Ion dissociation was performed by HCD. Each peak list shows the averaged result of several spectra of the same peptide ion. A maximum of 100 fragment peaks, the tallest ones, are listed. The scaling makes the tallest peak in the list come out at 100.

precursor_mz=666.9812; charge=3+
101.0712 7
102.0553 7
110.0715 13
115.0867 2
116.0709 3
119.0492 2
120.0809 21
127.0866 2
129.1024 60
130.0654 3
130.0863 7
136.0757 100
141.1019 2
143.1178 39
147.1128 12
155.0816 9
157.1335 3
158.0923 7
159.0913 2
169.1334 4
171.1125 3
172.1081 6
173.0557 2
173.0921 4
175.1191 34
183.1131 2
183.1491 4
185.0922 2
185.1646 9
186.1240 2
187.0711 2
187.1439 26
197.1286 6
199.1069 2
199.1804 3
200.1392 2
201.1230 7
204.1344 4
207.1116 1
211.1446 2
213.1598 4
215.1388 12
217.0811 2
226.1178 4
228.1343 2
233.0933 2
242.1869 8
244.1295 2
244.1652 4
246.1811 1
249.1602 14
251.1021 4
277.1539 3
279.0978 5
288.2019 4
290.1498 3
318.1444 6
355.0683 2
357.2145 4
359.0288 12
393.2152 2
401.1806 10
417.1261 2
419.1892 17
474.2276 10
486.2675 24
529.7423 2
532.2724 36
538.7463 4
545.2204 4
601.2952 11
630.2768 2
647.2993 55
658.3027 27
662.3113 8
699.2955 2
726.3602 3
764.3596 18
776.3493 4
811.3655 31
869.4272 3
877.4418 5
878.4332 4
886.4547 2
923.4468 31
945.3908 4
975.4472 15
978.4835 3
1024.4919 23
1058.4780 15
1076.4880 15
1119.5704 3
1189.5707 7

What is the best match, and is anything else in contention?
LKDGEDPGYTLYDLS[Formyl]ER
Estimated confidence: confident, 99%

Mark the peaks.
102.0553  imm. E
127.0866  int(PG-CO)
136.0757  imm. Y
155.0816  int(PG)
158.0923  y1-NH3
173.0557  int(DG)
175.1191  y1
187.0711  int(GE)
187.1439  int(TL-CO)
197.1286  int(TL-H2O)
199.1069  b4-NH3++
215.1388  int(TL)
242.1869  b2
244.1295  int(KD)
249.1602  int(LY-CO)
251.1021  int(YD-CO)
277.1539  int(LY)
279.0978  int(YD)
318.1444  int(PGY)
357.2145  b3
401.1806  y3-H2O
417.1261  int(DGED)
419.1892  y3
529.7423  b10-H2O++
532.2724  y4
538.7463  b10++
630.2768  y5-NH3
647.2993  y5
658.3027  b6
662.3113  y11-H2O++
923.4468  y7
975.4472  b9
1024.4919  y8
1058.4780  b10-H2O
1076.4880  b10
1189.5707  b11

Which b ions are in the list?
b2, b3, b6, b9, b10 and b11.

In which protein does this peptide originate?
Glutamate decarboxylase alpha (gadA, P69908), residues 382 to 398; number of other genes with the same peptide: 1.